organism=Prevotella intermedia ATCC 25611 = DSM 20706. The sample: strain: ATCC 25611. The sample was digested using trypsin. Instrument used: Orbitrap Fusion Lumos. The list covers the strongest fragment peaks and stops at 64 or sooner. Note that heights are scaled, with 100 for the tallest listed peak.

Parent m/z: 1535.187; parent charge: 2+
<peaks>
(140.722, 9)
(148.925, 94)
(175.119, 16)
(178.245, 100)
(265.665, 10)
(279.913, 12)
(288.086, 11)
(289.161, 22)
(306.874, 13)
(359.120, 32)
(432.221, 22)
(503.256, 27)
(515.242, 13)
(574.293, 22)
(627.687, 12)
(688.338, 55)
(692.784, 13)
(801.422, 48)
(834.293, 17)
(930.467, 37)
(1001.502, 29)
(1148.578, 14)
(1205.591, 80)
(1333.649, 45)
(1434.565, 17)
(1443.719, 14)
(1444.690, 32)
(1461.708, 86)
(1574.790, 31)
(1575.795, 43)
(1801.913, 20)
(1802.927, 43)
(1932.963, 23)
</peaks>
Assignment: DNEVNDM[Oxidation]MATMNLIQQGFAEINAAE[Methyl]NR (prob. 0.85) or other (prob. 0.15)
Modifications: oxidation on M7 and methylation on E25 | Molecular formula: C125H201N37O47S3 | Calculated mass: 3068.3638 Da | Intensity explained: 70% | Backbone bonds with an ion: 18 of 26 | From protein: Lipoprotein (CTI16_02160, A0A0T7AN79) | Taxon: Prevotella intermedia
Peak assignments: 175.119 is y1, 289.161 is y2, 359.120 is b3, 432.221 is y3, 503.256 is y4, 574.293 is y5, 688.338 is y6, 801.422 is y7, 834.293 is b7, 930.467 is y8, 1001.502 is y9, 1148.578 is y10, 1205.591 is y11, 1333.649 is y12, 1444.690 is y13-NH3, 1461.708 is y13, 1574.790 is y14, 1575.795 is y14 M+1, 1801.913 is y16, 1802.927 is y16 M+1, 1932.963 is y17